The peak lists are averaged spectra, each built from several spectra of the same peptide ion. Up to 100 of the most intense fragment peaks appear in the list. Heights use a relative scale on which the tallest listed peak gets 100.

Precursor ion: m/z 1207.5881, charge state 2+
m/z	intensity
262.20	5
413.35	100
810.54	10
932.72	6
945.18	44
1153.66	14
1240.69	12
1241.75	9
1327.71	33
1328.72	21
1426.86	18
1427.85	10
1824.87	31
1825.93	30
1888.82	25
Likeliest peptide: DILAIPM[Oxidation]SMVSSGSSIFSAGTGNR - 0.55 / DILAIPMSM[Oxidation]VSSGSSIFSAGTGNR - 0.30
Positional isomers that this scan does not fully resolve.
Assigned peaks, taking the likeliest candidate:
mz,ion
413.35,b4
945.18,y19(2+)
1153.66,y12
1240.69,y13
1241.75,y13+i
1327.71,y14
1328.72,y14+i
1426.86,y15
1427.85,y15+i
1888.82,y19

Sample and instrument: Sample: Zea mays. Fragmentation = HCD. Fragments were measured at unit resolution, so match them within 0.5 m/z.